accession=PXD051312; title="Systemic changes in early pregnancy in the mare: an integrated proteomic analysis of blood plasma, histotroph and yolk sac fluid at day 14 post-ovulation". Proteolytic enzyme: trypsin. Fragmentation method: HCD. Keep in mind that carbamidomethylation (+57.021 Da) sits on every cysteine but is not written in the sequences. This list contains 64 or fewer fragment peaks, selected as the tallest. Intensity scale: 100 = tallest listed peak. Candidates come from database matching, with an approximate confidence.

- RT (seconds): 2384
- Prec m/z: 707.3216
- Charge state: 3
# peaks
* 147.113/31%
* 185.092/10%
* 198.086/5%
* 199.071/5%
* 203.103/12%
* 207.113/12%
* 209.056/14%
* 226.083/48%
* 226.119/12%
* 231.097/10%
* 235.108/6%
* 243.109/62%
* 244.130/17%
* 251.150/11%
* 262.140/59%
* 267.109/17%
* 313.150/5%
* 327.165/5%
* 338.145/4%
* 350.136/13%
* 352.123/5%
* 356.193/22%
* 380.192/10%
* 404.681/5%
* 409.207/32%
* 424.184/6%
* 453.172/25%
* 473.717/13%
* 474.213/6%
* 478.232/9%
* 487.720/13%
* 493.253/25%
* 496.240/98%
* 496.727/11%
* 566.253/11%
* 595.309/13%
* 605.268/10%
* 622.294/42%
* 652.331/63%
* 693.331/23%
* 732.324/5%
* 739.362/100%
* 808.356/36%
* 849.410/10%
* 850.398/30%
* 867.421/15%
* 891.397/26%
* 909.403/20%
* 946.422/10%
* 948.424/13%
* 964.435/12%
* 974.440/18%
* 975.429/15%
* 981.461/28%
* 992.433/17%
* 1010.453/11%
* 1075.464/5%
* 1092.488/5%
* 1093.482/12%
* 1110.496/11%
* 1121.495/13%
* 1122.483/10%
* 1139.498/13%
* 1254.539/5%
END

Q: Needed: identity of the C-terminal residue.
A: It is lysine (K).

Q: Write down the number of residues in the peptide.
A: 19 residues long.

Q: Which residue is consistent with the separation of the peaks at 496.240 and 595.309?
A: The gap is 99.069, which matches valine (V), residue mass 99.068.

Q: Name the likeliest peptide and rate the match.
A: NQIHEADTTENQSGVSFDK (99%)

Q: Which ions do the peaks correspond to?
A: 147.113 is y(1), 262.140 is y(2), 409.207 is y(3), 496.240 is y(4), 595.309 is y(5), 652.331 is y(6), 739.362 is y(7), 867.421 is y(8), 981.461 is y(9), 1110.496 is y(10), 243.109 is b(2), 356.193 is b(3), 493.253 is b(4), 622.294 is b(5), 693.331 is b(6), 808.356 is b(7), 404.681 is b(7)²⁺, 909.403 is b(8), 1010.453 is b(9), 1139.498 is b(10), 244.130 is y(2)-H2O, 478.232 is y(4)-H2O, 849.410 is y(8)-H2O, 850.398 is y(8)-NH3, 964.435 is y(9)-NH3, 1092.488 is y(10)-H2O, 1093.482 is y(10)-NH3, 226.083 is b(2)-NH3, 605.268 is b(5)-NH3, 891.397 is b(8)-H2O, 496.727 is b(9)-H2O²⁺, 1121.495 is b(10)-H2O, 185.092 is int TT-H2O, 203.103 is int TT, 207.113 is int SF-CO, 231.097 is int TE, 235.108 is int SF, 251.150 is int IH, 267.109 is int HE, 338.145 is int HEA, 350.136 is int SFD, 380.192 is int IHE, 453.172 is int HEAD

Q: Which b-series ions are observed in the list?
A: b2, b3, b4, b5, b6, b7, b8, b9 and b10.

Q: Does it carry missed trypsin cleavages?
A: Zero.

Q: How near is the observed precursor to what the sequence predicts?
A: The m/z calculates to 707.3224, so the error is -1.1 ppm.